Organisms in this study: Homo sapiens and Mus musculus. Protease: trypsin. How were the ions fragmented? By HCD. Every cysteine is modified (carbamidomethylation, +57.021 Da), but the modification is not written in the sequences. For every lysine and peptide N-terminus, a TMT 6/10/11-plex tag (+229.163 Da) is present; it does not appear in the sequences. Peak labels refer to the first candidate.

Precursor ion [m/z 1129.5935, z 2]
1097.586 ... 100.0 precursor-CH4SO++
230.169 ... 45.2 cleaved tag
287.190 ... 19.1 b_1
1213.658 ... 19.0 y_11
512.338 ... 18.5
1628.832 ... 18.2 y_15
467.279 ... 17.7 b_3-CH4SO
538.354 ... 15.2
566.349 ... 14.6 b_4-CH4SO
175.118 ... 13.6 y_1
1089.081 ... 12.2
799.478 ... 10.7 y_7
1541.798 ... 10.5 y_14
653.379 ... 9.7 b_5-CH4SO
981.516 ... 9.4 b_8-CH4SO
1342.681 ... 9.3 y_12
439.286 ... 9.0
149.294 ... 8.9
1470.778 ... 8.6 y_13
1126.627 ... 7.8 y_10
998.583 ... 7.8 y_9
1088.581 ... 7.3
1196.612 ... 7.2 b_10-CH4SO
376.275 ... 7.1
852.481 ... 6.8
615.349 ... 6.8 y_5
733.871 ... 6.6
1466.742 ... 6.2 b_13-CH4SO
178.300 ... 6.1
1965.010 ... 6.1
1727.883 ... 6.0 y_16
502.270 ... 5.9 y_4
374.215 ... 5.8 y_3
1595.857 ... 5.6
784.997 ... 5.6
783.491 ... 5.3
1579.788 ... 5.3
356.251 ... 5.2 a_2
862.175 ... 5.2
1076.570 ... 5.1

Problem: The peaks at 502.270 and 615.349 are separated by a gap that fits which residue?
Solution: gap=113.079; residue=leucine or isoleucine (L/I); residue mass=113.084

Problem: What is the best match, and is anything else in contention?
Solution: GPM[Oxidation]VSAQESQAQAILQQAR
How sure: very strong
Lower-ranked matches: nothing close

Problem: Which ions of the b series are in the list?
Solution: b1.

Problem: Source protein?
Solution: Collagen alpha-1(V) chain (COL5A1, P20908, Homo sapiens), residues 536 to 554; number of other genes with the same peptide: 1.

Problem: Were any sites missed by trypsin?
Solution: No missed cleavages.